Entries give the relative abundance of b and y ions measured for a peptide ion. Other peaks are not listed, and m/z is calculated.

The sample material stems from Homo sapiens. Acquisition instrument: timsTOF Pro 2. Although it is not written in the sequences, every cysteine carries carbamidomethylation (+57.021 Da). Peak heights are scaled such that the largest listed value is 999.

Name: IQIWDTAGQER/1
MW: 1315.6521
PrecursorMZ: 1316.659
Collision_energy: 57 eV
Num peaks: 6
489.242 500 y4
560.279 649 y5
661.326 999 y6
776.353 533 y7
828.425 400 b7
1142.548 166 b10

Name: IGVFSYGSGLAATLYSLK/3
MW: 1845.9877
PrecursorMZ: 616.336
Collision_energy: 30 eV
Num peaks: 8
270.181 460 b3
417.250 47 b4
504.282 150 b5
715.880 403 y14++
724.366 741 b7
789.414 999 y15++
838.948 277 y16++
868.420 164 b9

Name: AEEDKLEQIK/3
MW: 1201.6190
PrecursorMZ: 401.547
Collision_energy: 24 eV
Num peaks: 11
260.197 433 y2
287.129 426 b5++
379.742 966 y6++
437.256 586 y7++
501.777 999 y8++
517.298 213 y4
566.298 553 y9++
573.251 186 b5
630.382 460 y5
758.477 160 y6
873.504 280 y7

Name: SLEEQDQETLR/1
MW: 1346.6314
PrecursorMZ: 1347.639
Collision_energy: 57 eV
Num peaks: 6
389.251 999 y3
646.352 688 y5
889.437 910 y7
959.395 466 b8
1018.480 977 y8
1060.443 266 b9

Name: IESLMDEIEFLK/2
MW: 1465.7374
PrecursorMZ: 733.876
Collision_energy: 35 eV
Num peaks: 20
243.134 560 b2
260.197 328 y2
330.166 821 b3
407.265 265 y3
443.250 194 b4
536.308 344 y4
574.291 426 b5
649.392 332 y5
689.317 170 b6
778.435 711 y6
818.360 197 b7
893.461 999 y7
931.444 186 b8
1024.502 818 y8
1060.487 146 b9
1137.586 304 y9
1207.555 237 b10
1224.618 434 y10
1320.639 162 b11
1353.661 304 y11

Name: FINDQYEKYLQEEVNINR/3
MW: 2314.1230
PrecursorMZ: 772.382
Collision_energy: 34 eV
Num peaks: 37
261.160 232 b2
289.162 237 y2
372.704 175 y6++
375.203 165 b3
402.246 210 y3
437.225 167 y7++
490.230 215 b4
501.254 222 y8++
516.289 295 y4
601.280 200 b9++
615.357 287 y5
618.288 75 b5
639.328 132 y10++
657.822 227 b10++
703.375 147 y11++
721.851 107 b11++
744.400 127 y6
767.897 242 y12++
781.352 157 b6
786.372 175 b12++
849.428 180 y13++
850.894 155 b13++
873.442 282 y7
900.428 82 b14++
910.394 120 b7
913.458 132 y14++
957.449 237 b15++
970.971 190 y15++
1001.501 257 y8
1013.991 180 b16++
1027.993 999 y16++
1038.489 25 b8
1084.535 137 y17++
1114.585 60 y9
1201.552 92 b9
1277.648 55 y10
1314.636 27 b10

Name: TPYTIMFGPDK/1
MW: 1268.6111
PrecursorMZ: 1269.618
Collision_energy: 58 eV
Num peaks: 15
359.193 80 y3
362.171 312 b3
416.214 999 y4
463.219 320 b4
563.282 448 y5
576.303 543 b5
694.323 863 y6
707.343 288 b6
807.407 711 y7
854.412 352 b7
908.455 320 y8
911.433 519 b8
1071.518 104 y9
1123.513 471 b10
1168.571 176 y10

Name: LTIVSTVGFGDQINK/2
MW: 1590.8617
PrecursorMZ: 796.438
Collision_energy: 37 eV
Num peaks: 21
261.156 245 y2
328.223 442 b3
374.240 261 y3
427.292 348 b4
502.298 178 y4
514.324 328 b5
615.371 209 b6
617.325 95 y5
674.347 505 y6
714.440 237 b7
771.461 186 b8
821.415 391 y7
878.437 999 y8
918.529 162 b9
977.505 458 y9
1078.553 348 y10
1165.585 498 y11
1218.636 83 b12
1264.653 241 y12
1377.737 51 y13
1478.785 178 y14